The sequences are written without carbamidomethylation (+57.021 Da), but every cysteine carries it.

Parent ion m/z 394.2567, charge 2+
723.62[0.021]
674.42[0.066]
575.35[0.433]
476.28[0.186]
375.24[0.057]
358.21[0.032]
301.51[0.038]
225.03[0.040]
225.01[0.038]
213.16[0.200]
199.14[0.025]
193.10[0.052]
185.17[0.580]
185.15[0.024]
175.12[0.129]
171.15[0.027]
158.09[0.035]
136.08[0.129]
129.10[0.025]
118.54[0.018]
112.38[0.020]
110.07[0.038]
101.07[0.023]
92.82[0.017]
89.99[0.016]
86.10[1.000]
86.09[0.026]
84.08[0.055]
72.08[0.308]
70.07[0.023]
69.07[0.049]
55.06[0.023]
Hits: {"IVVTSLR": "very high"}
Share of listed intensity explained: 82%
Backbone bonds with an ion: 5 of 6
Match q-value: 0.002
Source protein: Phosphate-specific transport system accessory protein PhoU (phoU, A0ABY6IB56)
Stretches of unproven order: S5-L6
Ions assigned: 175.12 [y1+], 375.24 [y3+], 476.28 [y4+], 575.35 [y5+], 674.42 [y6+], 213.16 [b2+], 158.09 [y1-NH3+], 358.21 [y3-NH3+], 185.17 [a2+], 171.15 [internal VV-CO], 199.14 [internal VV], 72.08 [imm V], 86.10 [imm L/I]

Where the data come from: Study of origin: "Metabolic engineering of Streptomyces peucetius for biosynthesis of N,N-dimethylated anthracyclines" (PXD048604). The sample derives from Streptomyces peucetius subsp. caesius. Peptides were generated by digestion with trypsin. These are HCD spectra acquired on Q Exactive HF.